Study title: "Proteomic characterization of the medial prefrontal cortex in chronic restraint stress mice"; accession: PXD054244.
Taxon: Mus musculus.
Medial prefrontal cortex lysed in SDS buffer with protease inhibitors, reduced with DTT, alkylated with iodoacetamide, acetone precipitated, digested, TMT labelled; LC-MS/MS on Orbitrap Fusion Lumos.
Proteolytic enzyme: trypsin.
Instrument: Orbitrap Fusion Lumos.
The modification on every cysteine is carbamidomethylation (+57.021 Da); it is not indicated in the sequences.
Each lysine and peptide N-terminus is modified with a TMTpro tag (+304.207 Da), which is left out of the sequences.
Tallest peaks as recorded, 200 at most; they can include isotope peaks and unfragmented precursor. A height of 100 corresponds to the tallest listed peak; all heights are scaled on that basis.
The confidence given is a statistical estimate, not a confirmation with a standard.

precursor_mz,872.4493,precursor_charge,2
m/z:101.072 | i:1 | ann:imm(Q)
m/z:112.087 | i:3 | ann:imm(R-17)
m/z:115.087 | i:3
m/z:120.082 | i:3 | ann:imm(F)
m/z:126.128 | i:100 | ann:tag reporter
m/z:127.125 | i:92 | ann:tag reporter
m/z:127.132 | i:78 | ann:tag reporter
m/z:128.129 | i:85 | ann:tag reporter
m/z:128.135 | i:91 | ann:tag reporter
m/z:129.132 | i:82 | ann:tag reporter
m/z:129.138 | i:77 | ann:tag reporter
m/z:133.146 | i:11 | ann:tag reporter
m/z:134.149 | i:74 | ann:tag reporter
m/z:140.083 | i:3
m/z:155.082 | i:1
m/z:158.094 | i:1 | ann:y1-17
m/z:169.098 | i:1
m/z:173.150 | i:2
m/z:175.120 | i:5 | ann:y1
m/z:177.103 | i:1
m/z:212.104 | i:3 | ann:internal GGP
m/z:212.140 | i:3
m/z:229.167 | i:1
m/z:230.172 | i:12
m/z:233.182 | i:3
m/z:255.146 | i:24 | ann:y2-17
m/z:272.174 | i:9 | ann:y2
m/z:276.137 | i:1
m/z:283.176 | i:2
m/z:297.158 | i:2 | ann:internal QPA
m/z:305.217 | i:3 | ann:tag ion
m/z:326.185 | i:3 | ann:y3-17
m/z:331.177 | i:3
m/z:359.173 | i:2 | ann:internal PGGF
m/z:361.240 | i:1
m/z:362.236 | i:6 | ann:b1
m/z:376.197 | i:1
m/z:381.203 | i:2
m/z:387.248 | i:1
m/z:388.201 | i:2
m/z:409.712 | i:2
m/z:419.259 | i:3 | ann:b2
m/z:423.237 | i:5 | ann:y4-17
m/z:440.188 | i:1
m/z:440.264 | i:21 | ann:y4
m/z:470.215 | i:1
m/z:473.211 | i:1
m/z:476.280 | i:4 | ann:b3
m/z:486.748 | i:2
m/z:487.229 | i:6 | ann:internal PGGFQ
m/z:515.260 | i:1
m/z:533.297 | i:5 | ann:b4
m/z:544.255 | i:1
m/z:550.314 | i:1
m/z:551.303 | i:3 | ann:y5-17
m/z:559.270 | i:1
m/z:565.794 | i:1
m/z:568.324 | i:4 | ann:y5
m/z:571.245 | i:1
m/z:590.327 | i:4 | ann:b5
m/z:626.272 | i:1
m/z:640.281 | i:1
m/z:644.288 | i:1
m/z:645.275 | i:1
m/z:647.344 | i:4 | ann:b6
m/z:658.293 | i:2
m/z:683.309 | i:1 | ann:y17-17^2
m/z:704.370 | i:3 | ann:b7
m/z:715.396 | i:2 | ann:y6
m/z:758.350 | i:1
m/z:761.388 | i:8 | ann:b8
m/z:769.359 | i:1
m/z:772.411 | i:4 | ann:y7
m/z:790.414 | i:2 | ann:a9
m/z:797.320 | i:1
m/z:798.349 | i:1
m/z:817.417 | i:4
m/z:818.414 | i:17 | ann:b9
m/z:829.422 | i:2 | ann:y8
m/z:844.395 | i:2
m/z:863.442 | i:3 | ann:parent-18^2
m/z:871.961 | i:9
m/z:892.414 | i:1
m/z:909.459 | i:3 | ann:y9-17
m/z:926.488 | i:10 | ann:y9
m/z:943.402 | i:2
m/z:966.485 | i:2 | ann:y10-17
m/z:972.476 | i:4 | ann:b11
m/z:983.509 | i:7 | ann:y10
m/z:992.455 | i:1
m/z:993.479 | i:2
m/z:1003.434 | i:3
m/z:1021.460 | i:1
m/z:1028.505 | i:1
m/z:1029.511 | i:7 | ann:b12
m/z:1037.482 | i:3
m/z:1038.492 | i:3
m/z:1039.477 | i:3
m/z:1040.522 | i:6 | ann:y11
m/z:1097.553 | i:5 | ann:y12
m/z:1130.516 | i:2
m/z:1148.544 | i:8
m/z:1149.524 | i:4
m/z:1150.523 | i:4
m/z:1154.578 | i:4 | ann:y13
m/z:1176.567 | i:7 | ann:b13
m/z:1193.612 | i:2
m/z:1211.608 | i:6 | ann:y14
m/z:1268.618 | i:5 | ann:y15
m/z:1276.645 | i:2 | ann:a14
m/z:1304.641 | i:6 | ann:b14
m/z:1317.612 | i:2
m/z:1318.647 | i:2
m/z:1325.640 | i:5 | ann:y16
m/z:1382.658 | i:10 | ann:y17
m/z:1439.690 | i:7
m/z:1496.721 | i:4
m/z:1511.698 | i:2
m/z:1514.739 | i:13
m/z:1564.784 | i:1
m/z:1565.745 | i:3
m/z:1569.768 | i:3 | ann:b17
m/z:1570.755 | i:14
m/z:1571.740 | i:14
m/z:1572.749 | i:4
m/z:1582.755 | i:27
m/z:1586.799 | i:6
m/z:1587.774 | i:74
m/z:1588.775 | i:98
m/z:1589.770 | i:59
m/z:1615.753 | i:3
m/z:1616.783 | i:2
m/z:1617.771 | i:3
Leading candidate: GGGGGGGGGPGGFQPAPR 99%
Elemental formula: C68[13C]7H115N23[15N]2O23
Theoretical neutral mass: 1742.8773 Da
Precursor error: +3.9 ppm
Share of listed intensity explained: 67%
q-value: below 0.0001
Organism: Mus musculus
Residues the ladder does not order: P15-A16